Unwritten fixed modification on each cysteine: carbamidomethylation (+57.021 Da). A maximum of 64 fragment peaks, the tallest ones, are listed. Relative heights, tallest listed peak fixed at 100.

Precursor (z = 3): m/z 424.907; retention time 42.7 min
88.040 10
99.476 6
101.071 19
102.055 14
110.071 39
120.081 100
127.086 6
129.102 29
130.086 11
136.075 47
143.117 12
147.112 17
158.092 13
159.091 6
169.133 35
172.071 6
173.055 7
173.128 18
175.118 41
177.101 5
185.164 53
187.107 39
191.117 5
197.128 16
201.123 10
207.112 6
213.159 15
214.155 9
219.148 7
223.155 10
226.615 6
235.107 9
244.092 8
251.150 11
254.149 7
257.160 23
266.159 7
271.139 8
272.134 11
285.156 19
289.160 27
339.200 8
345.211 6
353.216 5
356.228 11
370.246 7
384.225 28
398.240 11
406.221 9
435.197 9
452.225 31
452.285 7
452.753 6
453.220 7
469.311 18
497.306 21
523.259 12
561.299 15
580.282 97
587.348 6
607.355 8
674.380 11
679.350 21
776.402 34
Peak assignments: imm. Y (136.075), y1-NH3 (158.092), internal PV-CO (169.133), internal GGG (172.071), y1 (175.118), a2 (185.164), internal PV (197.128), internal AY-CO (207.112), b2 (213.159), y4^2 (226.615), internal AY (235.107), internal PVG (254.149), y3-NH3 (272.134), internal IGGG (285.156), y3 (289.160), a5 (356.228), b5 (384.225), y4-NH3 (435.197), y4 (452.225), a6 (469.311), b6 (497.306), y5 (523.259), y6 (580.282), y7 (679.350), y8 (776.402)
Leading candidate: VIGGGLPVGAYGGR
Assignment confidence: high
Elemental formula: C57H93N17O16 | Theoretical neutral mass: 1271.6986 Da | Intensity explained: 52% | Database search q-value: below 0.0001 | Organism: Phaeodactylum tricornutum | Observed mass: 1271.699 Da | Residues the ladder does not order: V1-I2

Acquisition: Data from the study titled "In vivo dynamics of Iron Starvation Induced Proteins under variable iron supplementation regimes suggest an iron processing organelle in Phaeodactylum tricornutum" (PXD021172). The sample was sourced from Phaeodactylum tricornutum. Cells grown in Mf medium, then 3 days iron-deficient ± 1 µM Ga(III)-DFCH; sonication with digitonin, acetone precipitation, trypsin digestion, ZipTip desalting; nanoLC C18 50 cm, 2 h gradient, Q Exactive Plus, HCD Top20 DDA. Recorded for this sample: material: cells. Proteins were cut into peptides with trypsin. MS used: Q Exactive Plus.